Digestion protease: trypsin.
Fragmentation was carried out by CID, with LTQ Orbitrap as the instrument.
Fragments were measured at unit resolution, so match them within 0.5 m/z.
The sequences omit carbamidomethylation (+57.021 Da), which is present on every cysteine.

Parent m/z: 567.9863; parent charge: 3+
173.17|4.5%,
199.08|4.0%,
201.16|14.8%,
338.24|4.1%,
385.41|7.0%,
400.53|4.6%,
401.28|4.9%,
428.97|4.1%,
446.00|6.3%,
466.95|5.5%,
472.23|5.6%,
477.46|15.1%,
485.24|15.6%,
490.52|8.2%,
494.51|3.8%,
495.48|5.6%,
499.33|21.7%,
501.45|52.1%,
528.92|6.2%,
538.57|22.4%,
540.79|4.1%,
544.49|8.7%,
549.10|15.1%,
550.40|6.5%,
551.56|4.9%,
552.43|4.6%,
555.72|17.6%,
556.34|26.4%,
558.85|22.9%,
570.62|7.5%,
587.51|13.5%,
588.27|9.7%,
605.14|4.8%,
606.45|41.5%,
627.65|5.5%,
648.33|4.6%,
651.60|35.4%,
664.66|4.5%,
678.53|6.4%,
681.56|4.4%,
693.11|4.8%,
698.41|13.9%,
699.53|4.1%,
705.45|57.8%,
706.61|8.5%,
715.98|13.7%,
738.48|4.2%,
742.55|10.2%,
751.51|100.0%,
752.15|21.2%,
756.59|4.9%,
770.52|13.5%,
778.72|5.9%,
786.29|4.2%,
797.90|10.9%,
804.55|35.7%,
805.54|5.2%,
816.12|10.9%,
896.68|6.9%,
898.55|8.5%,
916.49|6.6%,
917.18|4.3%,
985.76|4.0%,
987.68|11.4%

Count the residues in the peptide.
17 residues long.

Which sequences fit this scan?
AEAEKAGLKVVESAATK
Reliability: 99%
Alternative assignments: none

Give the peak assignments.
173.17 (a2); 201.16 (b2); 401.28 (b4); 466.95 (y9^2); 477.46 (y5); 490.52 (b10-H2O^2); 499.33 (b10^2); 501.45 (y15^3); 544.49 (y16^3); 549.10 (b11^2); 587.51 (y12^2); 606.45 (y6); 651.60 (y13^2); 705.45 (y7); 706.61 (y7 M+1); 715.98 (y14^2); 742.55 (y15-H2O^2 or a8); 751.51 (y15^2); 770.52 (b8); 778.72 (b16^2); 804.55 (y8); 805.54 (y8 M+1); 816.12 (y16^2); 898.55 (b9)

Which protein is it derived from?
ABC transporter substrate-binding protein (GFL91_13025, A0A8I2GQ63, Rhizobium leguminosarum), residues 177 to 193.

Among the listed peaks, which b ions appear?
b2, b4, b8, b9, b10, b11 and b16.